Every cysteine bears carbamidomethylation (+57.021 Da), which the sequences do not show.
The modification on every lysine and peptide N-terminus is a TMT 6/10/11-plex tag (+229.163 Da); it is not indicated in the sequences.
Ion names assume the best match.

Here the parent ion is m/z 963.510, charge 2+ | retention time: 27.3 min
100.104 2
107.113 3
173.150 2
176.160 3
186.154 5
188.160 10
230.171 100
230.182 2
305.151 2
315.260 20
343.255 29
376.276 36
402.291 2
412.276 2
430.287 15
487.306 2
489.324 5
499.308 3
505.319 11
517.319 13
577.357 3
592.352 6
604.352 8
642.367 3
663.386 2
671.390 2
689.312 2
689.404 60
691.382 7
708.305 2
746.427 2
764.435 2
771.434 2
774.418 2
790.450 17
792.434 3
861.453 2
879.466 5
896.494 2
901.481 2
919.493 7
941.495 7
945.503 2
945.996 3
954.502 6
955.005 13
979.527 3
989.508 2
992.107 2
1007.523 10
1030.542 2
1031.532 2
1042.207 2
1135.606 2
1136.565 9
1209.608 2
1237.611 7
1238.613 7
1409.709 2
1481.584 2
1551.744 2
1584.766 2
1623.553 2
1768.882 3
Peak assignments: cleaved tag 230.171; a1 315.260; b1 343.255; y1 376.276; a2 402.291; b2-18 412.276; b2 430.287; y2-18 487.306; a3 489.324; b3-18 499.308; y2 505.319; b3 517.319; y3 592.352; b4 604.352; a5 663.386; y4-18 671.390; y4 689.404; b5 691.382; a6 764.435; b6-18 774.418; y5 790.450; b6 792.434; b7-18 861.453; b7 879.466; y6-18 901.481; y6 919.493; precursor-18^2 954.502; precursor-17^2 955.005; a8 979.527; b8-18 989.508; b8 1007.523; b9 1136.565; b10 1237.611; b10 M+1 1238.613; y11 1409.709
Putative IDs:
  LSSSSTSQETPSEK (confidence 99%)
Elemental formula: C74[13C]8H138N18[15N]2O32
Theoretical neutral mass: 1924.9995 Da
Protein match: Protein FAM210A (Fam210a, Q8BGY7)
Protein's organism: Mus musculus

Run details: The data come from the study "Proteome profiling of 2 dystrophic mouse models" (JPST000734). Origin (species): Mus musculus. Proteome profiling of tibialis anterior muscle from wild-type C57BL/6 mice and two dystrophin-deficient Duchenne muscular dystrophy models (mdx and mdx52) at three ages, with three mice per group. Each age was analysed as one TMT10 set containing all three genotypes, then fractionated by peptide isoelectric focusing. Experimental condition: strain: C57BL/6 background; material: tibialis anterior muscle; health: mixed: healthy and Duchenne muscular dystrophy models; time: 16 weeks of age; multiplexed genotypes: wild type, mdx, mdx52 (3 mice each); fraction: IEF fraction 57. The digesting enzyme was trypsin. Measured on Q Exactive (HCD).